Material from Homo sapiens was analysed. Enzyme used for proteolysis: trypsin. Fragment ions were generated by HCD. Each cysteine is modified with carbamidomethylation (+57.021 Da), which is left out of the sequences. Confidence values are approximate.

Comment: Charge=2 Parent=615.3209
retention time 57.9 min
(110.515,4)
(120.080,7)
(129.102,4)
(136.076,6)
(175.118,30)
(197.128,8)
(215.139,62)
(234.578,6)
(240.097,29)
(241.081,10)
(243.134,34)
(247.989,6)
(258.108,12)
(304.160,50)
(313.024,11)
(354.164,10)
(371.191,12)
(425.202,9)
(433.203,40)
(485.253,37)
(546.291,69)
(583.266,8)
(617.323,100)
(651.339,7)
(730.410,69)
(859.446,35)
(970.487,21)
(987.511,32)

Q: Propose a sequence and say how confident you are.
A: LEQELALEER - good, 85%

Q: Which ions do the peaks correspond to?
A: {"y5": 617.323, "y4": 546.291, "y6": 730.410, "a2": 215.139, "y2": 304.160, "y3": 433.203, "y8-H2O^2": 485.253, "y7": 859.446, "b2": 243.134, "y8": 987.511, "y1": 175.118, "int. EQ-H2O": 240.097, "y8-NH3": 970.487, "int. EQ": 258.108, "b3": 371.191, "b3-NH3": 354.164}

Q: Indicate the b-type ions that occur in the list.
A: b2 and b3.